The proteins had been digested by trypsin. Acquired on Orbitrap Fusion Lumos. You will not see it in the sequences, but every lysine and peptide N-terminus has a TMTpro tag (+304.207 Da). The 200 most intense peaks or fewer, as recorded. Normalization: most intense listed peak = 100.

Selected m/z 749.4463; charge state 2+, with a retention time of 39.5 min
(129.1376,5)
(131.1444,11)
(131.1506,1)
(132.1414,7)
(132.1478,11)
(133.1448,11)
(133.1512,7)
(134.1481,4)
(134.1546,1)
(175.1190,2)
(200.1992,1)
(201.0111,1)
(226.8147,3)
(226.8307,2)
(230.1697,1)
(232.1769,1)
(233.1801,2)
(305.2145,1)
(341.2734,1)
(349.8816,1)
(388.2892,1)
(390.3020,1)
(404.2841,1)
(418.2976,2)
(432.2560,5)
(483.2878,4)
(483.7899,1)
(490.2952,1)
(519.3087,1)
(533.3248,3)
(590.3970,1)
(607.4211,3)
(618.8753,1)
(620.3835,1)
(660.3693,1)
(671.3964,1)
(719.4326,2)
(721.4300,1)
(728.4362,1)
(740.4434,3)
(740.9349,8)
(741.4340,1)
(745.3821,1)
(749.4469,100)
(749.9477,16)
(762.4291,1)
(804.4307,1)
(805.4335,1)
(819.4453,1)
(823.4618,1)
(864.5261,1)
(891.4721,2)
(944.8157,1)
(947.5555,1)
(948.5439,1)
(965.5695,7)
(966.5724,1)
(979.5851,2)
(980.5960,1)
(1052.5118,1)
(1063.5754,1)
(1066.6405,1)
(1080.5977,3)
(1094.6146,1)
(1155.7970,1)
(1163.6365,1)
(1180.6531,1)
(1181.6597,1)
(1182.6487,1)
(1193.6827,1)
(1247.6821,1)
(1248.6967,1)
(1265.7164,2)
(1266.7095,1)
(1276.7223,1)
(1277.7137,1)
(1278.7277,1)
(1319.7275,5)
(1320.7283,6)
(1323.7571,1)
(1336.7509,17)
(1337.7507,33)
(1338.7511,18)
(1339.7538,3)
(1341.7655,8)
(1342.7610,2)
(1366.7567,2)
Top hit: IDTGAEKR
Confidence: confident
Runners-up: -
Formula: C52[13C]14H114N14[15N]4O20
Mass error: -1.8 ppm
Explained intensity: 62%
Cleavages seen: 6 of 7
Measured neutral mass: 1496.878 Da
Order not shown by the fragments: G4-A5
Ions assigned: p²⁺ at 749.45; p²⁺ iso1 at 749.95; reporter at 131.14; reporter at 132.15; reporter at 133.14; p-NH3²⁺ at 740.93; reporter at 132.14; y6 at 965.57; reporter at 133.15; reporter at 129.14; y6²⁺ at 483.29; reporter at 134.15; y2 at 607.42; b2 at 533.32; y7 at 1080.60; p-H2O²⁺ at 740.44; y3-NH3 at 719.43; y1 at 175.12; b6 at 891.47; b1 at 418.30; p-NH3²⁺ iso1 at 741.43; reporter at 134.15; y6-NH3 at 948.54; intact tag at 305.21; y6 iso1 at 966.57; reporter at 131.15; y6-H2O at 947.56; y6²⁺ iso1 at 483.79; a1 at 390.30; b5 at 762.43; y2-NH3 at 590.40; y5 at 864.53; y7-NH3 at 1063.58